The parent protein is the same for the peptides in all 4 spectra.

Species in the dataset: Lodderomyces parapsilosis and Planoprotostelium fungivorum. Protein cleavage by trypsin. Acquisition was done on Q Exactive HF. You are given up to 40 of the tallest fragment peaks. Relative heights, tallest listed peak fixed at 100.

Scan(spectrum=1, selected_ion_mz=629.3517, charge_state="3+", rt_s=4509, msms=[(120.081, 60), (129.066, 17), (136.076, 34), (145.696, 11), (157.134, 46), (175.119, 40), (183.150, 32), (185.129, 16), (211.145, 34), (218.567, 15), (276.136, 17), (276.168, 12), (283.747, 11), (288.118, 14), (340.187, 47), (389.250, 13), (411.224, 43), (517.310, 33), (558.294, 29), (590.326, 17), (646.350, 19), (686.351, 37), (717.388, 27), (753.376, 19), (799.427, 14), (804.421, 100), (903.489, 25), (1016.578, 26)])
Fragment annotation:
  175.119 y1
  276.168 y2
  389.250 y3
  517.310 y4
  646.350 y5
  717.388 y6
  804.421 y7
  903.489 y8
  1016.578 y9
  185.129 b2
  157.134 a2
  183.150 internal LP-CO
  211.145 internal LP
  276.136 internal FQ
  288.118 internal SAE
  340.187 internal PLE
  411.224 internal PLEA
  558.294 internal PLEAF
  686.351 internal PLEAFQ
  120.081 immonium F
Hits: {"ALPLEAFQLVSAEQLTR": 0.99}

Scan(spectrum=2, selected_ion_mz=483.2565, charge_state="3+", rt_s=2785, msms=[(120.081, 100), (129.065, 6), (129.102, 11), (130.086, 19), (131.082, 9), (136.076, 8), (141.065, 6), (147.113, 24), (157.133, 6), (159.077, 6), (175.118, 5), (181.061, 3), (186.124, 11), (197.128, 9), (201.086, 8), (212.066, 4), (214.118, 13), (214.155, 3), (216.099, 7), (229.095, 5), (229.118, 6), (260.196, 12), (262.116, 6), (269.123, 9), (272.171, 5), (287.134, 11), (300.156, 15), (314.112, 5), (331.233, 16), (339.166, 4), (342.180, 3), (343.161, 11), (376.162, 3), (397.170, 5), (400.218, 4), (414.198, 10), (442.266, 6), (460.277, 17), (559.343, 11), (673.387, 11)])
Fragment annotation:
  147.113 y1
  260.196 y2
  331.233 y3
  460.277 y4
  559.343 y5
  673.387 y6
  159.077 b2
  287.134 b3
  400.218 b4
  129.102 y1-H2O
  130.086 y1-NH3
  442.266 y4-H2O
  141.065 b2-H2O
  269.123 b3-H2O
  131.082 a2
  186.124 internal NV-CO
  201.086 internal EA
  214.118 internal NV
  216.099 internal SQ
  229.095 internal NN
  229.118 internal VE
  262.116 internal NF
  300.156 internal VEA
  343.161 internal NVE
  376.162 internal NNF
  414.198 internal NVEA
  120.081 immonium F
Hits: {"ASQINNFNVEAIK": 0.99}

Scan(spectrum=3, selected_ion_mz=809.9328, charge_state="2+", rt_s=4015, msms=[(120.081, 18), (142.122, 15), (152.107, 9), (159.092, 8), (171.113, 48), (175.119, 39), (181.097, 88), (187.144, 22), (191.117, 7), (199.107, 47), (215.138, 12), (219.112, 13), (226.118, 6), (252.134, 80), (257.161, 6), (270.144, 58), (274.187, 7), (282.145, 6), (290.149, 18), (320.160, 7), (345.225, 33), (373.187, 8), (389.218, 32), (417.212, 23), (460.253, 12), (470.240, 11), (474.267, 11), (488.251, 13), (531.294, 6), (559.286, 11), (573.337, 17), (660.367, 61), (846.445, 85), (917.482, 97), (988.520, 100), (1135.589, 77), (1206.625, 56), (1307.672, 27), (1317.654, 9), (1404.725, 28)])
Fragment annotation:
  175.119 y1
  274.187 y2
  345.225 y3
  474.267 y4
  573.337 y5
  660.367 y6
  846.445 y7
  917.482 y8
  988.520 y9
  1135.589 y10
  1206.625 y11
  1307.672 y12
  1404.725 y13
  215.138 b2
  257.161 y2-NH3
  187.144 a2
  171.113 internal AV
  181.097 internal TP-H2O
  191.117 internal AF-CO
  199.107 internal TP
  219.112 internal AF
  252.134 internal PTA-H2O
  270.144 internal PTA
  290.149 internal AFA
  320.160 internal TAF
  373.187 internal WSV
  417.212 internal PTAF
  488.251 internal PTAFA
  559.286 internal PTAFAA
  120.081 immonium F
  159.092 immonium W
Hits: {"LTPTAFAAWSVEAVR": 0.99}

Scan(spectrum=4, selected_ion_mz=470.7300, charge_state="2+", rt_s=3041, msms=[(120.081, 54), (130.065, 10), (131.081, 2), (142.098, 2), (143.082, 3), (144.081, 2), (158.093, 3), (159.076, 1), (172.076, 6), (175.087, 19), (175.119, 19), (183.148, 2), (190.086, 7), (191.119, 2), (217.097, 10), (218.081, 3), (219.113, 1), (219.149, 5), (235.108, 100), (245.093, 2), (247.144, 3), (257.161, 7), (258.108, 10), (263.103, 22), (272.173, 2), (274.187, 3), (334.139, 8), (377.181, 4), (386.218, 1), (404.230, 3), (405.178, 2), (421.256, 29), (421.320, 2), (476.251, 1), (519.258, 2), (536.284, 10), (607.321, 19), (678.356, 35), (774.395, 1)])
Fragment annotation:
  175.119 y1
  274.187 y2
  421.256 y3
  536.284 y4
  607.321 y5
  678.356 y6
  263.103 b2
  334.139 b3
  405.178 b4
  158.093 y1-NH3
  257.161 y2-NH3
  404.230 y3-NH3
  519.258 y4-NH3
  245.093 b2-H2O
  235.108 a2
  377.181 a4
  143.082 internal AA
  191.119 internal FA-CO
  219.113 internal FA
  219.149 internal FV-CO
  247.144 internal FV
  258.108 internal AAD
  120.081 immonium F
Hits: {"DFAADFVR": 0.99}

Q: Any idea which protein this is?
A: Ice nucleation protein (PROFUN_00189, A0A2P6P0Y4, Planoprotostelium fungivorum).

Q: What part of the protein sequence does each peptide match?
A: LTPTAFAAWSVEAVR (235-249), ALPLEAFQLVSAEQLTR (250-266), ASQINNFNVEAIK (436-448), DFAADFVR (700-707).

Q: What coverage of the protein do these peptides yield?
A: Of 930 residues, they cover 53 (6%).